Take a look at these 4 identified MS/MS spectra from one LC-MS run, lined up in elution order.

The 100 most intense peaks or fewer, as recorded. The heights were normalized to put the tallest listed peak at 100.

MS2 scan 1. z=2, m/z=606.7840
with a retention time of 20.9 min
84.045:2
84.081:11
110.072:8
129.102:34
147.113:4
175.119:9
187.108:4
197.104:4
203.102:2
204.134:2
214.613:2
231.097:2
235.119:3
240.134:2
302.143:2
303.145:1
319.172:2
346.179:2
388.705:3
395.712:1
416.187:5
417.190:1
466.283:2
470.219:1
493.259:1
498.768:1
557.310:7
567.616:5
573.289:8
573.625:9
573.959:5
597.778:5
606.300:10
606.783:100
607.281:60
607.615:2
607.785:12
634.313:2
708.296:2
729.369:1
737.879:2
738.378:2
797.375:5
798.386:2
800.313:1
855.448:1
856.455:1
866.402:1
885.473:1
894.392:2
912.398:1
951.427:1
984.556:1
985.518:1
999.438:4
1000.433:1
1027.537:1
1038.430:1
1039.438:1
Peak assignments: 175.119 -> y1 | 319.172 -> y3 | 634.313 -> y6 | 797.375 -> y7 | 912.398 -> y8 | 999.438 -> y9 | 416.187 -> b4 | 708.296 -> b6 | 894.392 -> b8 | 951.427 -> b9 | 1038.430 -> b10 | 302.143 -> y3-NH3 | 197.104 -> b2-NH3 | 866.402 -> a8 | 597.778 -> p-H2O++ | 606.783 -> p++ | 84.045 -> immonium E-H2O | 303.145 -> y3-NH3 isotope | 417.190 -> b4 isotope | 607.281 -> p++ isotope | 607.785 -> p++ 2nd isotope | 1000.433 -> y9 isotope | 1039.438 -> b10 isotope
Top hit: GRSDYESVGSR (99%)
Calculated monoisotopic mass: 1211.5531 Da
Share of listed intensity explained: 61%
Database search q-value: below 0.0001
Protein: Putative ATP-dependent RNA helicase Pl10 (D1Pas1, P16381)
Neutral mass: 1211.553 Da

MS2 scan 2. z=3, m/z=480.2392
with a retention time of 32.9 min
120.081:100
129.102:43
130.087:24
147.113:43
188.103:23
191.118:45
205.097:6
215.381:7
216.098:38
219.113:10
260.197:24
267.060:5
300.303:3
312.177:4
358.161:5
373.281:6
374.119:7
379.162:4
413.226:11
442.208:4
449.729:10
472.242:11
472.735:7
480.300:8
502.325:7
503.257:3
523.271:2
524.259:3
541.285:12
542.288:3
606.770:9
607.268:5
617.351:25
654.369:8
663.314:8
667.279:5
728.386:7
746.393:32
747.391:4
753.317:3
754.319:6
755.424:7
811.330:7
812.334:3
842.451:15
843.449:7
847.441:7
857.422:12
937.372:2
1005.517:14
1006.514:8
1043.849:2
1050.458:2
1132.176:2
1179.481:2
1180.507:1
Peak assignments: 312.177 -> y2 | 413.226 -> y3 | 541.285 -> y4 | 654.369 -> y5 | 755.424 -> y6 | 842.451 -> y7 | 1005.517 -> y8 | 503.257 -> y8++ | 219.113 -> b2 | 523.271 -> y4-H2O | 524.259 -> y4-NH3 | 667.279 -> b6-NH3 | 191.118 -> a2 | 379.162 -> int(SQY) | 120.081 -> immonium F | 542.288 -> y4 isotope | 843.449 -> y7 isotope | 1006.514 -> y8 isotope
Top hit: AFSQYSTLQTHR (99%)
Calculated monoisotopic mass: 1437.7001 Da
Share of listed intensity explained: 38%
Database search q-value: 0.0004
Neutral mass: 1437.696 Da

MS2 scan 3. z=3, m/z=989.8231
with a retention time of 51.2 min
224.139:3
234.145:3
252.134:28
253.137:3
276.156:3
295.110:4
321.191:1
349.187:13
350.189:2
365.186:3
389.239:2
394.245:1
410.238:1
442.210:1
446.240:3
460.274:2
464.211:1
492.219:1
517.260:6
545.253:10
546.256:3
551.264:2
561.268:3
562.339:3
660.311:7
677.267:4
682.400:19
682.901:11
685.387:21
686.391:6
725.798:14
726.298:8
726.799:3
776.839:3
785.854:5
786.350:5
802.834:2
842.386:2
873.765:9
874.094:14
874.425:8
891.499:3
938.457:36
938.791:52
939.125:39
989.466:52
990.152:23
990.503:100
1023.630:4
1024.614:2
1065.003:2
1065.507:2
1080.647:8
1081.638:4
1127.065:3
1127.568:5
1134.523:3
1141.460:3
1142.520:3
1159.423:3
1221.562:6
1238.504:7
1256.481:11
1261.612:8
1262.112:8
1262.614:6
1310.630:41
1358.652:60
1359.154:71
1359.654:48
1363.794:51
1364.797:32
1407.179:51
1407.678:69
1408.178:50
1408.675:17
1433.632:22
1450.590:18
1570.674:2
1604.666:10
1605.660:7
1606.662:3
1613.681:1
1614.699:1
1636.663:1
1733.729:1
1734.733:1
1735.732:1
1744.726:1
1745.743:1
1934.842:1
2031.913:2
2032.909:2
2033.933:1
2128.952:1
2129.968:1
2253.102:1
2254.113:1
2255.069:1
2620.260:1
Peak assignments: 276.156 -> y2 | 389.239 -> y3 | 460.274 -> y4 | 685.387 -> y6 | 1023.630 -> y9 | 1080.647 -> y10 | 1363.794 -> y13 | 682.400 -> y13++ | 2253.102 -> y20 | 1127.065 -> y20++ | 1261.612 -> y23++ | 1358.652 -> y25++ | 1407.179 -> y26++ | 938.457 -> y26+++ | 252.134 -> b3 | 349.187 -> b4 | 446.240 -> b5 | 1604.666 -> b15 | 802.834 -> b15++ | 224.139 -> a3 | 321.191 -> a4 | 410.238 -> int(IPQA) | 464.211 -> int(PPPGD) | 561.268 -> int(PPPPGD) | 253.137 -> b3 isotope | 350.189 -> b4 isotope | 682.901 -> y13++ isotope | 686.391 -> y6 isotope | 938.791 -> y26+++ isotope | 939.125 -> y26+++ 2nd isotope | 1127.568 -> y20++ isotope | 1262.112 -> y23++ isotope | 1262.614 -> y23++ 2nd isotope | 1359.154 -> y25++ isotope | 1359.654 -> y25++ 2nd isotope | 1364.797 -> y13 isotope | 1407.678 -> y26++ isotope | 1408.178 -> y26++ 2nd isotope | 1408.675 -> y26++ 3rd isotope | 1605.660 -> b15 isotope | 1606.662 -> b15 2nd isotope | 2254.113 -> y20 isotope
Top hit: GPPPPPGDENREMDDPSVGPKIPQALEK (90%)
Calculated monoisotopic mass: 2966.4444 Da
Share of listed intensity explained: 63%
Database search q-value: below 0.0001
Protein: Splicing factor 3B subunit 2 (Sf3b2, Q3UJB0)
Neutral mass: 2966.447 Da

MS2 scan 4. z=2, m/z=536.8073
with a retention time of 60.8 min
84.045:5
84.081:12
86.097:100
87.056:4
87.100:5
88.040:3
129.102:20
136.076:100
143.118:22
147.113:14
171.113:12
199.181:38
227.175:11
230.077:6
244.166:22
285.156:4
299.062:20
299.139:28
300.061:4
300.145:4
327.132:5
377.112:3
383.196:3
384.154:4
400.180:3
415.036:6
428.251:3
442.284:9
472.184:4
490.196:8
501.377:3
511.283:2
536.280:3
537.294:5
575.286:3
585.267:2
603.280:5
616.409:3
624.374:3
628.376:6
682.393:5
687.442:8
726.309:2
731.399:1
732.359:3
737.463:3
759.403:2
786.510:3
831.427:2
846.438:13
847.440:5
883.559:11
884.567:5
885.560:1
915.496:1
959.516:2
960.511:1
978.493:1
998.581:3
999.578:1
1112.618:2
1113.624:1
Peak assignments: 147.113 -> y1 | 244.166 -> y2 | 759.403 -> y7 | 846.438 -> y8 | 959.516 -> y9 | 227.175 -> b2 | 603.280 -> b6 | 129.102 -> y1-H2O | 585.267 -> b6-H2O | 199.181 -> a2 | 575.286 -> a6 | 377.112 -> int(SCGE) | 84.045 -> immonium E-H2O | 84.081 -> immonium K-NH3 | 86.097 -> immonium L/I | 87.100 -> immonium L/I isotope | 847.440 -> y8 isotope | 960.511 -> y9 isotope
Top hit: ILSCGELIPK (99%)
Calculated monoisotopic mass: 1071.5998 Da
Share of listed intensity explained: 44%
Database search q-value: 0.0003
Protein: Peptidyl-prolyl cis-trans isomerase G (Ppig, A2AR02)
Neutral mass: 1071.600 Da
Probable second peptide in the scan: YYGINDPVADKLLK, charge 3, m/z 536.96; its peaks: 327.132 -> b2 | 384.154 -> b3 | 501.377 -> y4 | 687.442 -> y6 | 726.309 -> b6 | 786.510 -> y7 | 883.559 -> y8 | 998.581 -> y9

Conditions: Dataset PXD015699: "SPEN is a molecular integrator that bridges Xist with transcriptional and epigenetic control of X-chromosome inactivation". The sample was prepared from Mus musculus. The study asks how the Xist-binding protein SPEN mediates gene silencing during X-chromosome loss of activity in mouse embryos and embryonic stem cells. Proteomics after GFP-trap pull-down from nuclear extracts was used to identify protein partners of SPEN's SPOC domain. Protease used: trypsin. Instrument and fragmentation method: Q Exactive HF-X, HCD.